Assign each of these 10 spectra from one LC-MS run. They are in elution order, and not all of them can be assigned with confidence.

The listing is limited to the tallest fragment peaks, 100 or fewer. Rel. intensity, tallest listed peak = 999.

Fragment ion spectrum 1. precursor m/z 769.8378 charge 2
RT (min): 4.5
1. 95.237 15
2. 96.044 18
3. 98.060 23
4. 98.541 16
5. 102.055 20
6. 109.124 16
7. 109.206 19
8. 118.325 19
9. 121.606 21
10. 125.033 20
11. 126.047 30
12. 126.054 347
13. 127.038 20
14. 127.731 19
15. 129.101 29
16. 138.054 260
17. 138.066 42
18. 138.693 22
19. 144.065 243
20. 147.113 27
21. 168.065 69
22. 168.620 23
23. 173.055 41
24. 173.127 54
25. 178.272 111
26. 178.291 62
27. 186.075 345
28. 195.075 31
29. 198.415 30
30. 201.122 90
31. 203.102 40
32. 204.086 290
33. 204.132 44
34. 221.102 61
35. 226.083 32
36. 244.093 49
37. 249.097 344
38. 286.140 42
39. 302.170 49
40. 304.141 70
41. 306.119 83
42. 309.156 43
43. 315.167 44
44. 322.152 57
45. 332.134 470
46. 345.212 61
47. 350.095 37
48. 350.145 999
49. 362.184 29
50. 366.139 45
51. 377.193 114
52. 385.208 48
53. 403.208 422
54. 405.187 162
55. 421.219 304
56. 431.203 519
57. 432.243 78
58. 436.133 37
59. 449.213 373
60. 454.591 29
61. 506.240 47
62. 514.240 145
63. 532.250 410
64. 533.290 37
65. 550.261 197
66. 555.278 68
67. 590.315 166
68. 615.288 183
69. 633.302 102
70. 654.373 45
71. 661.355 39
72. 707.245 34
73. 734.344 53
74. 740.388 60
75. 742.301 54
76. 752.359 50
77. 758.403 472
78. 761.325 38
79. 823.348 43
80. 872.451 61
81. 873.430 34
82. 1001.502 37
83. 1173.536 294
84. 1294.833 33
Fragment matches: 147.11 = y1+ | 204.13 = y2+ | 432.24 = y4+ | 533.29 = y5+ | 590.32 = y6+ | 661.36 = y7+ | 758.40 = y8+ | 872.45 = y9+ | 1001.50 = y10+ | 173.06 = b2+ | 742.30 = b8+ | 129.10 = y1-H2O+ | 315.17 = y3-H2O+ | 740.39 = y8-H2O+ | 823.35 = b9-H2O+ | 138.05 = ox HexNAc fragment | 144.07 = ox HexNAc fragment | 168.07 = ox HexNAc-2H2O | 186.08 = ox HexNAc-H2O | 204.09 = ox HexNAc | 366.14 = ox HexHexNAc | 1173.54 = Y0+ | 286.14 = VEG internal | 555.28 = PAGTVE internal | 102.06 = immonium E
Sequence: GDENPAGT[+365.1322]VEGK
Reliability: 90%
Other possibilities: nothing close
Calculated mass: 1537.6631 Da
Protein: C-type lectin domain family 11 member A (CLEC11A, Q9Y240)
Precursor neutral mass: 1537.661 Da
Stretches of unproven order: G1-D2, V9-E10

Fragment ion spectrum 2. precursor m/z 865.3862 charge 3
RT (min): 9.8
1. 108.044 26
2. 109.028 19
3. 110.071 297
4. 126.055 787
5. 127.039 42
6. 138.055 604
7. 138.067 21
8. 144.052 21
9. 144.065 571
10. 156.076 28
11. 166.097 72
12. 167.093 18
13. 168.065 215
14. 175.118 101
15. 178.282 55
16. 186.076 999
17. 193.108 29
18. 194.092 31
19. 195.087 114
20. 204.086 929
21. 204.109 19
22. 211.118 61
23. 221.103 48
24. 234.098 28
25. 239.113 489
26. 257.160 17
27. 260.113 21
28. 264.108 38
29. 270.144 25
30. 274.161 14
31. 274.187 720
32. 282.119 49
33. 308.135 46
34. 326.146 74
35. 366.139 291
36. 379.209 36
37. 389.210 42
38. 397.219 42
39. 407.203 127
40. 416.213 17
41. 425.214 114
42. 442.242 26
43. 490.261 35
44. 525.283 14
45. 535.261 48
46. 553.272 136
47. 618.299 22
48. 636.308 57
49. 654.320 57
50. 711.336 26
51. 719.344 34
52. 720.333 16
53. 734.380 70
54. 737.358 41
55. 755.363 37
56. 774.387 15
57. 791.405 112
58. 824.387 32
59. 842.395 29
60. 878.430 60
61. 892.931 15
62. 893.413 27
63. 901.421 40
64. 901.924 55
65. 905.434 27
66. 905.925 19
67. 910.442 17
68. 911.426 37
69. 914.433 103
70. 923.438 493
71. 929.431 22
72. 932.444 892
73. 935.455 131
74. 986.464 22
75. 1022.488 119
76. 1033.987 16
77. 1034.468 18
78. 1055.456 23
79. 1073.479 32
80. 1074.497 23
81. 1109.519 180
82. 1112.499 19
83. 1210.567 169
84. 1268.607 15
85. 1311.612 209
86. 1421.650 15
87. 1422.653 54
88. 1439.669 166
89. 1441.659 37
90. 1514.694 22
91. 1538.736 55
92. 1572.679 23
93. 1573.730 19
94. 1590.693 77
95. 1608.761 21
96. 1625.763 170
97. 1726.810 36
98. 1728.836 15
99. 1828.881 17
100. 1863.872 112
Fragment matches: 175.12 = y1+ | 274.19 = y2+ | 389.21 = y3+ | 490.26 = y4+ | 734.38 = y6+ | 791.41 = y7+ | 878.43 = y8+ | 935.46 = y9+ | 1022.49 = y10+ | 1109.52 = y11+ | 1210.57 = y12+ | 1311.61 = y13+ | 1439.67 = y14+ | 720.33 = y14++ | 1538.74 = y15+ | 1625.76 = y16+ | 1726.81 = y17+ | 239.11 = b2+ | 326.15 = b3+ | 425.21 = b4+ | 553.27 = b5+ | 654.32 = b6+ | 755.36 = b7+ | 842.40 = b8+ | 929.43 = b9+ | 986.46 = b10+ | 1073.48 = b11+ | 1590.69 = b16+ | 257.16 = y2-NH3+ | 774.39 = y7-NH3+ | 1421.65 = y14-H2O+ | 1422.65 = y14-NH3+ | 711.34 = y14-H2O++ | 1608.76 = y16-NH3+ | 221.10 = b2-H2O+ | 308.14 = b3-H2O+ | 407.20 = b4-H2O+ | 535.26 = b5-H2O+ | 636.31 = b6-H2O+ | 737.36 = b7-H2O+ | 824.39 = b8-H2O+ | 911.43 = b9-H2O+ | 1055.46 = b11-H2O+ | 1112.50 = b12-H2O+ | 1572.68 = b16-H2O+ | 211.12 = a2+ | 397.22 = a4+ | 138.06 = ox HexNAc fragment | 144.07 = ox HexNAc fragment | 168.07 = ox HexNAc-2H2O | 186.08 = ox HexNAc-H2O | 204.09 = ox HexNAc | 366.14 = ox HexHexNAc | 932.44 = Y0++ | 1033.99 = Y1++ | 1863.87 = Y0+ | 416.21 = TSVQ internal | 110.07 = immonium H
Sequence: HTSVQTTSSGSGPFTDVR + O-linked sugar of composition HexNAc2Hex2 (+730.264 Da) (site open)
Reliability: 90%
Other possibilities: nothing close
Precursor neutral mass: 2593.137 Da

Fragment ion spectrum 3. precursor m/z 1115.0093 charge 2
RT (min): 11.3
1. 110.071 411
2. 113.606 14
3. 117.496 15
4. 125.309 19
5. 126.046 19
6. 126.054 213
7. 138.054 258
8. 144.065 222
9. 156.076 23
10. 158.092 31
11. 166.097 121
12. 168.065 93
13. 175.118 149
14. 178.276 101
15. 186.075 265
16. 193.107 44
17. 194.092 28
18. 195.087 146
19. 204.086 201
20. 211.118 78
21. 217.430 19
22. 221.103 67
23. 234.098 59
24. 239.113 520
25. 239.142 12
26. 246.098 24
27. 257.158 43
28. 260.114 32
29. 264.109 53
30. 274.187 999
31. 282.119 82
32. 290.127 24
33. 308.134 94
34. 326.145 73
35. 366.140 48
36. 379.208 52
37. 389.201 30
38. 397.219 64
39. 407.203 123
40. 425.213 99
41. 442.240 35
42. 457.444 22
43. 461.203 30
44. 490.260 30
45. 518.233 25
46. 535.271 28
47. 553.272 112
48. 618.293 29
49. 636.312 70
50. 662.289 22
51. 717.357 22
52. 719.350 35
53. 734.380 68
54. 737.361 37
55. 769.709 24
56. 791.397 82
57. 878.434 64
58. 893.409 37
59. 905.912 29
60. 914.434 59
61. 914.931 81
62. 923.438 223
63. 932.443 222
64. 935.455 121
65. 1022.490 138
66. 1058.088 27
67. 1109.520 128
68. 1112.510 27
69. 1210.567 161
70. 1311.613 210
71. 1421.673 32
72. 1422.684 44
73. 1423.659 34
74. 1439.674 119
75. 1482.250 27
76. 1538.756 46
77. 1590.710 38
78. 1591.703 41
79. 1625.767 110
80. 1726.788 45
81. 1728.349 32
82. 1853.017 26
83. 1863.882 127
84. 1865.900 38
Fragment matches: 175.12 = y1+ | 274.19 = y2+ | 490.26 = y4+ | 734.38 = y6+ | 791.40 = y7+ | 878.43 = y8+ | 935.46 = y9+ | 1022.49 = y10+ | 1109.52 = y11+ | 1210.57 = y12+ | 1311.61 = y13+ | 1439.67 = y14+ | 1625.77 = y16+ | 239.11 = b2+ | 326.15 = b3+ | 425.21 = b4+ | 553.27 = b5+ | 1590.71 = b16+ | 158.09 = y1-NH3+ | 257.16 = y2-NH3+ | 717.36 = y6-NH3+ | 1421.67 = y14-H2O+ | 221.10 = b2-H2O+ | 308.13 = b3-H2O+ | 407.20 = b4-H2O+ | 636.31 = b6-H2O+ | 737.36 = b7-H2O+ | 211.12 = a2+ | 397.22 = a4+ | 138.05 = ox HexNAc fragment | 144.07 = ox HexNAc fragment | 168.07 = ox HexNAc-2H2O | 186.08 = ox HexNAc-H2O | 204.09 = ox HexNAc | 366.14 = ox HexHexNAc | 932.44 = Y0++ | 1863.88 = Y0+ | 461.20 = PFTD internal | 110.07 = immonium H | 1422.68 = y14-H2O+ iso1 | 1591.70 = b16+ iso1
Sequence: HTSVQTTSSGSGPFTDVR plus O-linked sugar of composition HexNAc1Hex1 (+365.132 Da), site not determined
Reliability: 90%
Other possibilities: nothing close
Precursor neutral mass: 2228.004 Da

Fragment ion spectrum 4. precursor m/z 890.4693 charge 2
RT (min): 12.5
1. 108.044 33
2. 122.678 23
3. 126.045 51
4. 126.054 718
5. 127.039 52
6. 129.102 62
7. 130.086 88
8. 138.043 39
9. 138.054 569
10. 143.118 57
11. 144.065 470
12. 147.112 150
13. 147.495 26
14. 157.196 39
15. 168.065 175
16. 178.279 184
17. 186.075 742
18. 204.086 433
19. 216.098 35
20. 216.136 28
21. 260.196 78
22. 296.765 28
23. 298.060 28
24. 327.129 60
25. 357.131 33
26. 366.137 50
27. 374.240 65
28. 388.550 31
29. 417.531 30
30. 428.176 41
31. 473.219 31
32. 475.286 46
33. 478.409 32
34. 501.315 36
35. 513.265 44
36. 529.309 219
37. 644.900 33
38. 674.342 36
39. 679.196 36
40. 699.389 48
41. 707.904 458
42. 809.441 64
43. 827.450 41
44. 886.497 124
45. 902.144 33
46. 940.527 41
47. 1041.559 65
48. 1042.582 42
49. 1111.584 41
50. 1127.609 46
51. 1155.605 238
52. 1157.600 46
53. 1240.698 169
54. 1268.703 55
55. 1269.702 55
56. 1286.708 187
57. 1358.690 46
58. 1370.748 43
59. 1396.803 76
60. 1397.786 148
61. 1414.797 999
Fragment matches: 147.11 = y1+ | 260.20 = y2+ | 374.24 = y3+ | 475.29 = y4+ | 886.50 = y9+ | 1042.58 = y10+ | 529.31 = b5+ | 827.45 = b9+ | 940.53 = b10+ | 1041.56 = b11+ | 1155.61 = b12+ | 1268.70 = b13+ | 129.10 = y1-H2O+ | 130.09 = y1-NH3+ | 809.44 = b9-H2O+ | 143.12 = a2+ | 501.32 = a5+ | 1127.61 = a12+ | 1240.70 = a13+ | 138.05 = ox HexNAc fragment | 144.07 = ox HexNAc fragment | 168.07 = ox HexNAc-2H2O | 186.08 = ox HexNAc-H2O | 204.09 = ox HexNAc | 366.14 = ox HexHexNAc | 707.90 = Y0++ | 1414.80 = Y0+ | 216.10 = TN internal | 513.27 = PGSGLT internal | 1269.70 = b13+ iso1
Sequence: GLTTRPGSGLTNIK with O-linked sugar of composition HexNAc1Hex1 (+365.132 Da); the site is not settled
Reliability: 90%
Other possibilities: nothing close
Precursor neutral mass: 1778.924 Da

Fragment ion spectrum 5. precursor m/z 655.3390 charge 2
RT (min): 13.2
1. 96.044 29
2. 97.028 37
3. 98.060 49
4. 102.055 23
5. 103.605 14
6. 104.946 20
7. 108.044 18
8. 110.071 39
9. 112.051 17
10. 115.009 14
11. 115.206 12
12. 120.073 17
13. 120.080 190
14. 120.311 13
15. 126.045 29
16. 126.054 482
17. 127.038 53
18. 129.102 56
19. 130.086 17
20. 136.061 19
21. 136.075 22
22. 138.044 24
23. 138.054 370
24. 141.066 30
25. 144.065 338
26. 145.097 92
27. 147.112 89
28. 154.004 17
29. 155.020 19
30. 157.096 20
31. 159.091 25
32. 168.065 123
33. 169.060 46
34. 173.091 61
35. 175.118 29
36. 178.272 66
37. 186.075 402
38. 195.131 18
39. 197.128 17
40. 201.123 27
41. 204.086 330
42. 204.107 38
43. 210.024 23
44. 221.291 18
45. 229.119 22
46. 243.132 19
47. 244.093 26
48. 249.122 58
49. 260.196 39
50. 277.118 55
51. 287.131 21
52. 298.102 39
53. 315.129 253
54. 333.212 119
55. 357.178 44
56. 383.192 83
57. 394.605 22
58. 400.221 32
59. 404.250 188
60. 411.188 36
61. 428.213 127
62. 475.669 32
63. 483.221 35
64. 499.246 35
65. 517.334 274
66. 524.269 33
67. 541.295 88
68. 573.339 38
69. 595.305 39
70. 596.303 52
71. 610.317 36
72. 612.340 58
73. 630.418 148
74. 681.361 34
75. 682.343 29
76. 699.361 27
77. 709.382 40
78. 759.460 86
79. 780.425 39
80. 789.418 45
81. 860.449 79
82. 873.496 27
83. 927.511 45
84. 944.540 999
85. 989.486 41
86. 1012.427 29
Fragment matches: 147.11 = y1+ | 333.21 = y3+ | 404.25 = y4+ | 517.33 = y5+ | 630.42 = y6+ | 759.46 = y7+ | 873.50 = y8+ | 315.13 = b3+ | 428.21 = b4+ | 541.30 = b5+ | 612.34 = b6+ | 699.36 = b7+ | 129.10 = y1-H2O+ | 130.09 = y1-NH3+ | 169.06 = b2-NH3+ | 298.10 = b3-NH3+ | 411.19 = b4-NH3+ | 524.27 = b5-NH3+ | 595.31 = b6-NH3+ | 681.36 = b7-H2O+ | 682.34 = b7-NH3+ | 780.43 = b8-H2O+ | 287.13 = a3+ | 400.22 = a4+ | 138.05 = ox HexNAc fragment | 144.07 = ox HexNAc fragment | 168.07 = ox HexNAc-2H2O | 186.08 = ox HexNAc-H2O | 204.09 = ox HexNAc | 944.54 = Y0+ | 243.13 = EI internal | 244.09 = NE internal | 357.18 = NEI internal | 102.06 = immonium E
Sequence: ANEILAS[+365.1322]VK
Reliability: 90%
Other possibilities: nothing close
Calculated mass: 1308.6660 Da
Protein: Podocalyxin (PODXL, O00592)
Precursor neutral mass: 1308.663 Da
Stretches of unproven order: none

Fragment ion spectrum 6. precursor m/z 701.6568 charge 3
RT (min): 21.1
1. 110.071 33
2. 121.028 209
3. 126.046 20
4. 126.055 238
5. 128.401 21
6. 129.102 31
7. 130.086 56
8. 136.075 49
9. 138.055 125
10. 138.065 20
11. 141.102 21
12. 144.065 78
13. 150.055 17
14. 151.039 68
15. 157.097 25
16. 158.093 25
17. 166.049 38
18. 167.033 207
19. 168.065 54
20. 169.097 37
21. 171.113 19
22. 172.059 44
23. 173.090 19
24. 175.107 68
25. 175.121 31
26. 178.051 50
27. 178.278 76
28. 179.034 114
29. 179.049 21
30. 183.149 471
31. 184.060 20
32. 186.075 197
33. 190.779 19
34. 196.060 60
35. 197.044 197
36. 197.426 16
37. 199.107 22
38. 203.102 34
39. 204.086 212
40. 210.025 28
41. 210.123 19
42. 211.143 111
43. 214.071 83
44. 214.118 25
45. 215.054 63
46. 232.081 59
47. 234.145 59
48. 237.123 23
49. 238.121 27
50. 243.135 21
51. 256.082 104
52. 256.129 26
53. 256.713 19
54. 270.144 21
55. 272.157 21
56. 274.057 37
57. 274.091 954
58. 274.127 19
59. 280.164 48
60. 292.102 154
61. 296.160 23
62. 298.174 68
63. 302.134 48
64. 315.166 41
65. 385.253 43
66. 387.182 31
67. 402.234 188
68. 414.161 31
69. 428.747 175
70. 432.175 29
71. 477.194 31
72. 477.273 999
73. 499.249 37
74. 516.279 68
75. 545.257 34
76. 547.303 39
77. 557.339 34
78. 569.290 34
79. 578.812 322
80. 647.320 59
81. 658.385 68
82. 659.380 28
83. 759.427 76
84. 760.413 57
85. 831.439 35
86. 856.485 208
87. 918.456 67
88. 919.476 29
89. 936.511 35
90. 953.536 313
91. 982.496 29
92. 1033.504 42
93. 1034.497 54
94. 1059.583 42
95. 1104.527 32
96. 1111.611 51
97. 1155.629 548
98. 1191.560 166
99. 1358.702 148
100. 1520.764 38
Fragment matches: 175.12 = y1+ | 385.25 = y3+ | 557.34 = y5+ | 658.39 = y6+ | 759.43 = y7+ | 856.49 = y8+ | 428.75 = y8++ | 953.54 = y9+ | 477.27 = y9++ | 203.10 = b2+ | 158.09 = y1-NH3+ | 936.51 = y9-NH3+ | 175.11 = a2+ | 272.16 = a3+ | 138.06 = ox HexNAc fragment | 144.07 = ox HexNAc fragment | 168.07 = ox HexNAc-2H2O | 186.08 = ox HexNAc-H2O | 204.09 = ox HexNAc | 274.09 = ox NeuAc-H2O | 292.10 = ox NeuAc | 1155.63 = Y0+ | 1358.70 = Y1+ | 171.11 = TP-CO internal | 173.09 = TA internal | 183.15 = PI-CO internal | 199.11 = TP internal | 211.14 = PI internal | 270.14 = ATP internal | 296.16 = TPP internal | 569.29 = PPTTAT internal
Sequence: TTPPTTATPIR + O-linked sugar of composition HexNAc1Hex1NeuAc2 (+947.323 Da) (site open)
Reliability: 90%
Other possibilities: nothing close
Precursor neutral mass: 2101.949 Da

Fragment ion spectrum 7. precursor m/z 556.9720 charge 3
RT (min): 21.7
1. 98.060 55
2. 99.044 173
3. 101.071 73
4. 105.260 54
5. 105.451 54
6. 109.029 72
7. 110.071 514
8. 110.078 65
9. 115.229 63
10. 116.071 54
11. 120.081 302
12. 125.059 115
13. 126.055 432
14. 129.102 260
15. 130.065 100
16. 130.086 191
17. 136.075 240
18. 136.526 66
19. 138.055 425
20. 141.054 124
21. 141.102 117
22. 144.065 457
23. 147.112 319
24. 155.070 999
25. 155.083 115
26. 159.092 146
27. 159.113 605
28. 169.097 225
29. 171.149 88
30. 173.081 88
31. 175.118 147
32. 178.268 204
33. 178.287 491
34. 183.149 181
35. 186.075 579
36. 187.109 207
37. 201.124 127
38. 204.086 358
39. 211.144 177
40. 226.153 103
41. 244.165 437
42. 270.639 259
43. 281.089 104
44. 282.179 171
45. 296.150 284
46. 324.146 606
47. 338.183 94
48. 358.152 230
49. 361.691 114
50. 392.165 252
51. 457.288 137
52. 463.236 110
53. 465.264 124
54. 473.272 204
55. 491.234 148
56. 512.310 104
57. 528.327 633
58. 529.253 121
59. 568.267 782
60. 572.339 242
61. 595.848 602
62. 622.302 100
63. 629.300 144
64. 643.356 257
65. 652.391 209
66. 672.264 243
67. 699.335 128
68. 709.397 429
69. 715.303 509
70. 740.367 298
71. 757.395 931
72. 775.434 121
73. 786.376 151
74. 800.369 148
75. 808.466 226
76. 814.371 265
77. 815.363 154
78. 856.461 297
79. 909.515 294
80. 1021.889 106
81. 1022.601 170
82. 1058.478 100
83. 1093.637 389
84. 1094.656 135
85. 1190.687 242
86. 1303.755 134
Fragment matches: 147.11 = y1+ | 244.17 = y2+ | 473.27 = y4+ | 572.34 = y5+ | 709.40 = y6+ | 808.47 = y7+ | 909.52 = y8+ | 1022.60 = y9+ | 1093.64 = y10+ | 1190.69 = y11+ | 595.85 = y11++ | 211.14 = b2+ | 282.18 = b3+ | 129.10 = y1-H2O+ | 130.09 = y1-NH3+ | 226.15 = y2-H2O+ | 183.15 = a2+ | 138.06 = ox HexNAc fragment | 144.07 = ox HexNAc fragment | 186.08 = ox HexNAc-H2O | 204.09 = ox HexNAc | 652.39 = Y0++ | 338.18 = TVH internal | 101.07 = immonium Q | 110.07 = immonium H
Sequence: LPALTVHVTQPK + O-linked sugar of composition HexNAc1Hex1 (+365.132 Da) (site open)
Reliability: 90%
Other possibilities: nothing close
Precursor neutral mass: 1667.894 Da

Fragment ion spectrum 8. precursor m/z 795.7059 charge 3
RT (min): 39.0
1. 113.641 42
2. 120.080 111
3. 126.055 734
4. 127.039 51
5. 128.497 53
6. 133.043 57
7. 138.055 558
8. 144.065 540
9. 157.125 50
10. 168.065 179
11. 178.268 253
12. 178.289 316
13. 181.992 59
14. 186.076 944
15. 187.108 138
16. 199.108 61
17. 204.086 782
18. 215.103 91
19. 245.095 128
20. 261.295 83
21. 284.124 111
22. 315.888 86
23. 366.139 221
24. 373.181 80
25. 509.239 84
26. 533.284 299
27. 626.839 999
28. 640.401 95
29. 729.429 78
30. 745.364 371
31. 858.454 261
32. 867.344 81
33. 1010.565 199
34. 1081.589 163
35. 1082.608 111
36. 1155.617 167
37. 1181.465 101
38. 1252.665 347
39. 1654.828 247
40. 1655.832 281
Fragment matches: none made
Sequence: no peptide assigned
Precursor neutral mass: 2384.096 Da

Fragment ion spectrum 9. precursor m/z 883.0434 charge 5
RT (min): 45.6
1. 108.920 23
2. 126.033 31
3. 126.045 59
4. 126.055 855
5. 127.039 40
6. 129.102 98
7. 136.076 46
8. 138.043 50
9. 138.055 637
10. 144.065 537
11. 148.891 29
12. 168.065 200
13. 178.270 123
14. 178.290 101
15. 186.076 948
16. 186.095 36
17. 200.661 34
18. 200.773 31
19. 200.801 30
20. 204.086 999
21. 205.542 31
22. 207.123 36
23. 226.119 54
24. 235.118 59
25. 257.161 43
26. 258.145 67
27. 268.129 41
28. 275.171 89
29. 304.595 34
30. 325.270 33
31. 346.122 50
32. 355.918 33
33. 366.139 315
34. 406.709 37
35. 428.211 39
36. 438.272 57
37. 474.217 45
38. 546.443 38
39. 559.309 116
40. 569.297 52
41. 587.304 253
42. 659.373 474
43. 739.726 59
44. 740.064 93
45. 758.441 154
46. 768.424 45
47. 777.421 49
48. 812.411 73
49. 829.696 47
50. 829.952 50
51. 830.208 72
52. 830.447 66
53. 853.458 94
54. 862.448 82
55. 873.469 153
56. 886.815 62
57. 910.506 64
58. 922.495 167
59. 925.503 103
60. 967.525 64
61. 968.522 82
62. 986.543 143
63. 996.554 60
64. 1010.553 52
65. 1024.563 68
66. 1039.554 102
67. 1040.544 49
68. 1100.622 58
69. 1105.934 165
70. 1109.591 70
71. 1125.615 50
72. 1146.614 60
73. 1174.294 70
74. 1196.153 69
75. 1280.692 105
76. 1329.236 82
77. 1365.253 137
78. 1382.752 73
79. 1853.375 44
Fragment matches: 275.17 = y2+ | 659.37 = y6+ | 758.44 = y7+ | 873.47 = y8+ | 986.54 = y9+ | 1382.75 = y13+ | 922.50 = y17++ | 1039.55 = y19++ | 1146.61 = y21++ | 1196.15 = y22++ | 1365.25 = y25++ | 910.51 = y25+++ | 474.22 = b4+ | 587.30 = b5+ | 812.41 = b7+ | 406.71 = b7++ | 925.50 = b8+ | 1024.56 = b9+ | 1125.62 = b10+ | 967.53 = b17++ | 739.73 = b20+++ | 777.42 = b21+++ | 853.46 = b23+++ | 129.10 = y1-H2O+ | 257.16 = y2-H2O+ | 258.15 = y2-NH3+ | 569.30 = b5-H2O+ | 559.31 = a5+ | 138.06 = ox HexNAc fragment | 144.07 = ox HexNAc fragment | 168.07 = ox HexNAc-2H2O | 186.08 = ox HexNAc-H2O | 204.09 = ox HexNAc | 366.14 = ox HexHexNAc | 829.70 = Y0++++ | 1105.93 = Y0+++ | 207.12 = PH-CO internal | 226.12 = PQ internal | 235.12 = PH internal | 346.12 = TDE internal | 438.27 = PQLV internal | 740.06 = b20+++ iso1 | 829.95 = Y0++++ iso1 | 830.21 = Y0++++ iso2
Sequence: KTDELPQLVTLPHPNLHGPEILDVPSTVQK, carrying O-linked sugar of composition HexNAc3Hex3 (+1095.397 Da) at an undetermined site
Reliability: 90%
Other possibilities: nothing close
Precursor neutral mass: 4410.181 Da

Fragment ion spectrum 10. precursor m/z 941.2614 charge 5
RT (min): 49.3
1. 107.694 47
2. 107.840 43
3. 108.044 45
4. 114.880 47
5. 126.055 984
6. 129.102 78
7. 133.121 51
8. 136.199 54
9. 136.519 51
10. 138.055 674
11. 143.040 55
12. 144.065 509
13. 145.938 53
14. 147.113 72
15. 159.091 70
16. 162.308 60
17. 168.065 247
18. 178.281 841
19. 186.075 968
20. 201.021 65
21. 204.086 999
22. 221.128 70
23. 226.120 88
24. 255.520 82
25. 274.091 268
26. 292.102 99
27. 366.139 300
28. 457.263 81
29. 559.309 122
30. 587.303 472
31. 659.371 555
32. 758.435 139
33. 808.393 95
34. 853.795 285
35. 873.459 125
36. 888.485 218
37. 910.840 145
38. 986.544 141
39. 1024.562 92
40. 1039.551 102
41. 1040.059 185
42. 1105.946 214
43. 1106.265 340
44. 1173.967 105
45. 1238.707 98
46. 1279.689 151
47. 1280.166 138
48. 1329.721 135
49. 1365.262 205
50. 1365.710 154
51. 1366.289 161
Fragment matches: none made
Sequence: unknown
Precursor neutral mass: 4701.271 Da

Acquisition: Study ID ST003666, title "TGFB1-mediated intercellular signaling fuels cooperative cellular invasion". Sample species: Homo sapiens. The study asks how leader and follower cell subpopulations, isolated from a collectively invading cancer cell population by image-guided selection (SaGA), communicate during cooperative invasion. Conditioned media from the two subpopulations were compared by label-free proteomics to define differences in their secreted proteins. Conditioned media from leader and follower cultures; label-free LC-MS/MS proteomics on Orbitrap Fusion Lumos, searched against human UniProtKB/Swiss-Prot. Sample details: material: conditioned medium; strain: leader subpopulation. Proteolysis: trypsin. Note that the data were acquired on Thermo Orbitrap Fusion Lumos Tribrid with HCD fragmentation.